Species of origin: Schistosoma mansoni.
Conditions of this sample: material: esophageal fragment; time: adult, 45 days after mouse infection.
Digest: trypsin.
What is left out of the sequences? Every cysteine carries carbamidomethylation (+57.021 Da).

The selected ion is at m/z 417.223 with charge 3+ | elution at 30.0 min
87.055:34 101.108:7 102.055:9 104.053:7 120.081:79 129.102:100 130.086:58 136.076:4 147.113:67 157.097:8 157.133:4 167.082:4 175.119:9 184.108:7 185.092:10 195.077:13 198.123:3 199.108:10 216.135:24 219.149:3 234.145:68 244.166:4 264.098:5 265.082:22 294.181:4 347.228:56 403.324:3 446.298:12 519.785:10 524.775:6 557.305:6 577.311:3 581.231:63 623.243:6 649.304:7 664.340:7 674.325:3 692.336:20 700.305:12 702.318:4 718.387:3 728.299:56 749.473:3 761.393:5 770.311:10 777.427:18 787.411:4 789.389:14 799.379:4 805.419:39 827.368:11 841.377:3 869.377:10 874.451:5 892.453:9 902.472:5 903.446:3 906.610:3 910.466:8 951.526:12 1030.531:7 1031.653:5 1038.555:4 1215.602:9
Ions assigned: a1 at 87.055; imm. K at 101.108; imm. F at 120.081; y1-18 at 129.102; y1-17 at 130.086; y1 at 147.113; int. PS-28 at 157.097; int. PS-18 at 167.082; a2 at 184.108; int. PS at 185.092; b2-17 at 195.077; y2-18 at 216.135; y2 at 234.145; y3 at 347.228; y4 at 446.298; y9^2 at 519.785; y6 at 749.473; y8 at 951.526; y9 at 1038.555
Assignment: NPSSDRFVLSK, 99%
Modifications: none; Share of listed intensity explained: 56%; Bonds covered: 7 of 10; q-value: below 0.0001